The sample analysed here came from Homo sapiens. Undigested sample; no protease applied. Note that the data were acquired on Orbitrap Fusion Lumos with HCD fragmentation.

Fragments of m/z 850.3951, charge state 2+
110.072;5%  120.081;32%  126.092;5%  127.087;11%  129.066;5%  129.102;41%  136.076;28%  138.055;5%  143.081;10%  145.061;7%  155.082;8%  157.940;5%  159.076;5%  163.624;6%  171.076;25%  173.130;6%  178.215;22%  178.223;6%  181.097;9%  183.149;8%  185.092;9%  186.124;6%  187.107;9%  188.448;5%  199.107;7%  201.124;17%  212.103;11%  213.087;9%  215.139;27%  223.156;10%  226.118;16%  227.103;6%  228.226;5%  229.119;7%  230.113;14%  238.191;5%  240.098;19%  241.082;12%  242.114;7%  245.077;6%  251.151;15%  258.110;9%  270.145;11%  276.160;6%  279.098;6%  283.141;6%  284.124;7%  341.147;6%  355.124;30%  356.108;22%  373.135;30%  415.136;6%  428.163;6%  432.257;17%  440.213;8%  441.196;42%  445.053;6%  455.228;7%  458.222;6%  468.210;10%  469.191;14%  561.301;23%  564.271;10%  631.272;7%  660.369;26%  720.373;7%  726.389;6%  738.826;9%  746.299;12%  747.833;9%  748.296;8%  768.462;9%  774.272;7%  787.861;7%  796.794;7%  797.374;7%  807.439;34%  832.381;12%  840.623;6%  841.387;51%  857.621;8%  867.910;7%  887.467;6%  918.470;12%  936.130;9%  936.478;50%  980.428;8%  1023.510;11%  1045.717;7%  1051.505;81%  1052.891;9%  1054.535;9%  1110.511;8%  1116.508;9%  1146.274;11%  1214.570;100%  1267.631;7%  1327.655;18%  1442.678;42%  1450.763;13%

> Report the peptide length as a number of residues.
14 residues.

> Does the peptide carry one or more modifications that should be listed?
The answer is no.

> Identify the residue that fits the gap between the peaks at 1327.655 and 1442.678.
With a residue mass of 115.027, aspartate (D) matches the gap of 115.023.

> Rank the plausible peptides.
QEDIYDEFVERSVA
Match confidence: 0.99
Other contenders: none found

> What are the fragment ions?
- Imm-F, 120.08
- Imm-Y, 136.08
- int SV, 187.11
- int DI-CO, 201.12
- int DI, 229.12
- a2, 230.11
- b2-H2O, 240.10
- b2-NH3, 241.08
- int ED, 245.08
- b2, 258.11
- y3, 276.16
- int YD, 279.10
- b3-H2O, 355.12
- b3-NH3, 356.11
- b3, 373.14
- y4, 432.26
- b4-H2O, 468.21
- b4-NH3, 469.19
- y5, 561.30
- b5-H2O, 631.27
- y6, 660.37
- b6-H2O, 746.30
- b12-NH3++, 747.83
- y7, 807.44
- parent-H2O++, 841.39
- y8-H2O, 918.47
- y8, 936.48
- y9, 1051.51
- y10, 1214.57
- y11, 1327.66
- y12, 1442.68

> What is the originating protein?
Aldehyde dehydrogenase, mitochondrial (ALDH2, P05091), residues 328 to 341.

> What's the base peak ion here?
The peak at m/z 1214.570 comes from y10, that is, the last 10 residues (YDEFVERSVA), charge 1+.

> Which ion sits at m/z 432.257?
The signal at m/z 432.257 corresponds to y4, namely the last 4 residues (RSVA), charge 1+.

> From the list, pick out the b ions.
b2 and b3.